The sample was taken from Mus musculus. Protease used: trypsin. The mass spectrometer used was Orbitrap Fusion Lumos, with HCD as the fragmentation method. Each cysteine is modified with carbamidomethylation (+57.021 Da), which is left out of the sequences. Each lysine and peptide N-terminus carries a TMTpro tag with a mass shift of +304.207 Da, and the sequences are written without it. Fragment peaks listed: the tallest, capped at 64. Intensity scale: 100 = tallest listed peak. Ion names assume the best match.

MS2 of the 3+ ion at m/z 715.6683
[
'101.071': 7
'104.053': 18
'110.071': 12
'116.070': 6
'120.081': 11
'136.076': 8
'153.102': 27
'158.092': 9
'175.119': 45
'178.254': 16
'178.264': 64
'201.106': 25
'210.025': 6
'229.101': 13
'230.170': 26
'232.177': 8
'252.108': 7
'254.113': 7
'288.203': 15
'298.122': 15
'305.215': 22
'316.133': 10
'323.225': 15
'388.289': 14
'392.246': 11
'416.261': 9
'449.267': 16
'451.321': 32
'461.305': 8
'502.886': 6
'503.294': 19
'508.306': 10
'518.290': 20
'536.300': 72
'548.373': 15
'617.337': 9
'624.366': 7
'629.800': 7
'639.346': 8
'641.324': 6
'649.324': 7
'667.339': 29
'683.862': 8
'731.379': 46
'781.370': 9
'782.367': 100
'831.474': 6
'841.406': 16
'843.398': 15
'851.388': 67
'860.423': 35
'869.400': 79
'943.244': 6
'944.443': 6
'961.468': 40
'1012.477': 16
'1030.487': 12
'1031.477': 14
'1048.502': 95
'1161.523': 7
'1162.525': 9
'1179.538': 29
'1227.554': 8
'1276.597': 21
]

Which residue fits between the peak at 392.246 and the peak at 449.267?
The interval measures 57.021 and matches glycine (G), residue mass 57.021.

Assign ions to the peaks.
175.119,y1 +R
288.203,y2 +L
416.261,y3 +Q
503.294,y4 +S
617.337,y5 +N
731.379,y6 +N
860.423,y7 +E
961.468,y8 +T
1048.502,y9 +S
1179.538,y10 +M
1276.597,y11 +P
392.246,b1 +S
449.267,b2 +G
536.300,b3 +S
667.339,b4 +M
782.367,b5 +D
869.400,b6 +S
158.092,y1-NH3
843.398,y7-NH3
944.443,y8-NH3
1030.487,y9-H2O
1031.477,y9-NH3
1161.523,y10-H2O
1162.525,y10-NH3
629.800,y11-H2O^2+
518.290,b3-H2O
649.324,b4-H2O
851.388,b6-H2O
508.306,a3
639.346,a4
841.406,a6
201.106,internal PM-CO
229.101,internal PM
298.122,internal SPM-H2O
316.133,internal SPM
101.071,imm(Q)
104.053,imm(M)
305.215,whole tag

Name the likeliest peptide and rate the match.
#1 SGSMDSPMSTENNSQLR, probability 0.99

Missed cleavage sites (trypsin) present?
No missed sites.

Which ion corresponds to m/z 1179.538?
m/z: 1179.538 | Ion: y10 | Description: the last 10 residues (MSTENNSQLR), charge 1+